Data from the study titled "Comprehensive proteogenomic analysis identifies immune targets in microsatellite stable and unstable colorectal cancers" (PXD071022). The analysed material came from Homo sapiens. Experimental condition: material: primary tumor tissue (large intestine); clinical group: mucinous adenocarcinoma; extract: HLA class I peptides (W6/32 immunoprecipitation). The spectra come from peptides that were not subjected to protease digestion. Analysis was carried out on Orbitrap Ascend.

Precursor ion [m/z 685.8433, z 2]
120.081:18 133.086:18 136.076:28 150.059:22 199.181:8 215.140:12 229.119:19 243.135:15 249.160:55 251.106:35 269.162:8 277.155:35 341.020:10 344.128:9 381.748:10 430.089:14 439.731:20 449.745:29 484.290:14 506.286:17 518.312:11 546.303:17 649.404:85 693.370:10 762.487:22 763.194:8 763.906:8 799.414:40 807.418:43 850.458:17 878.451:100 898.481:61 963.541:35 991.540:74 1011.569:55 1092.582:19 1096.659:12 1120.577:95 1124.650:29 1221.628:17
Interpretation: REFLFNAIETM (almost certain)
PTMs: none; Elemental formula: C62H95N15O18S; Calculated mass: 1369.6700 Da; Mass error: +1.5 ppm; Share of listed intensity explained: 46%; Bond coverage: 7 of 10; Precursor neutral mass: 1369.672 Da
Marked peaks: 120.08 -> F immonium, 150.06 -> y1, 251.11 -> y2, 439.73 -> b7²⁺, 518.31 -> a4, 546.30 -> b4, 693.37 -> b5, 807.42 -> b6, 850.46 -> a7, 878.45 -> b7, 963.54 -> a8, 991.54 -> b8, 1092.58 -> a9, 1120.58 -> b9, 1221.63 -> b10